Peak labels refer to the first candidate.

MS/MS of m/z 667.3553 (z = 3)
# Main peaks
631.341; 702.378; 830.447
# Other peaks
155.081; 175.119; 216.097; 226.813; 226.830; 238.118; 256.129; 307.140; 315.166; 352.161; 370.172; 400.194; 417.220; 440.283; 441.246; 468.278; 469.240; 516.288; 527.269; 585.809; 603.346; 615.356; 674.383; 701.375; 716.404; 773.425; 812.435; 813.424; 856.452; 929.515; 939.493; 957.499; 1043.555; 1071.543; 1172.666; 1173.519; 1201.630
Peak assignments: 175.119 [y1+]; 417.220 [y4+]; 516.288 [y5+]; 615.356 [y6+]; 716.404 [y7+]; 773.425 [y8+]; 830.447 [y9+]; 929.515 [y10+]; 1043.555 [y11+]; 1201.630 [y13+]; 468.278 [b1+]; 631.341 [b2+]; 702.378 [b3+]; 856.452 [b5+]; 957.499 [b6+]; 1071.543 [b7+]; 400.194 [y4-NH3+]; 812.435 [y9-H2O+]; 813.424 [y9-NH3+]; 939.493 [b6-H2O+]; 440.283 [a1+]; 603.346 [a2+]; 674.383 [a3+]; 155.081 [int(PG)]; 216.097 [int(TN)]; 238.118 [int(PGT-H2O)]; 256.129 [int(PGT)]; 315.166 [int(TNV)]; 370.172 [int(PGTN)]; 469.240 [int(PGTNV)]
Rank 1: (+304.21)-YYAPGTNVGGTVVGGQR 0.99
Modified residues: a TMTpro tag on the N-terminus
Elemental formula: C82[13C]7H139N23[15N]2O27
Calculated mass: 1999.0448 Da
Backbone bonds with an ion: 14 of 16
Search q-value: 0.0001
Taxon: Bdellovibrio bacteriovorus
Precursor neutral mass: 1999.044 Da

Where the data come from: Sample from Bdellovibrio bacteriovorus HD100. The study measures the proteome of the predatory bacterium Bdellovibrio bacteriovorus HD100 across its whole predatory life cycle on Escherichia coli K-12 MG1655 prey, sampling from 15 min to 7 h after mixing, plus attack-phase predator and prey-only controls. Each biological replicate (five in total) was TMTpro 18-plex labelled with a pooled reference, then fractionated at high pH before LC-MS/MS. The sample: strain: HD100 and K-12 MG1655; material: cell pellet; genotype: wild type; medium: Ca/HEPES buffer. Proteolytic enzyme: trypsin. Instrument of acquisition: Orbitrap Fusion Lumos.